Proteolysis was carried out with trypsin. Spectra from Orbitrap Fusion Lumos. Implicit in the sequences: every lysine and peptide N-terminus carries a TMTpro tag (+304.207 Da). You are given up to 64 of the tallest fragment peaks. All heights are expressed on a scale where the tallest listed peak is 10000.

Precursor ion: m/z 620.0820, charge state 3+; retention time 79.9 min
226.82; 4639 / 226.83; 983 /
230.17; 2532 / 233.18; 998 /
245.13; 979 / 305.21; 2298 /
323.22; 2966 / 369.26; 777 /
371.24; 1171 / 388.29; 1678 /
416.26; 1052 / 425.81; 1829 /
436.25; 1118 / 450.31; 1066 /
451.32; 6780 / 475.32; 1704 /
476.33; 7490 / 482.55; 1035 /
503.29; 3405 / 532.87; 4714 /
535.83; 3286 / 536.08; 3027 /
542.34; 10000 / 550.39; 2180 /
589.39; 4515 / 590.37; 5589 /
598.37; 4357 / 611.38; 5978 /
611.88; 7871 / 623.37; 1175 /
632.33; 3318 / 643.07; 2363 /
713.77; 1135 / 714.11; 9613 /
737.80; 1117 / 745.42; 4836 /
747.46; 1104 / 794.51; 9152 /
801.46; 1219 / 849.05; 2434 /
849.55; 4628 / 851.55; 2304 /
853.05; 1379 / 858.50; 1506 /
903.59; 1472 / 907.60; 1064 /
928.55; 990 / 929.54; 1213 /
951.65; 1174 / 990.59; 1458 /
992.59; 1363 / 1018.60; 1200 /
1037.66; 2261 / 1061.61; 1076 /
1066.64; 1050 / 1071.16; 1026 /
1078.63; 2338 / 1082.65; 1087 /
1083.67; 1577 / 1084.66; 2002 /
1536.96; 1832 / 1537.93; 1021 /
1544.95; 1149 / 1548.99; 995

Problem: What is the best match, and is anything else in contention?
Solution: KLTIPFVK
Reliability: very strong
Next best: nothing close

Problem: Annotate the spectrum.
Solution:
whole tag: 305.21
b1++: 369.26
b2++: 425.81
y1: 451.32
b3++: 476.33
b4++: 532.87
y2: 550.39
y4: 794.51
y5: 907.60
b3: 951.65

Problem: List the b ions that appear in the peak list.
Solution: b1, b2, b3 and b4.

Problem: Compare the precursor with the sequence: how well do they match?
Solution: -1.7 ppm, based on a calculated m/z of 620.0831.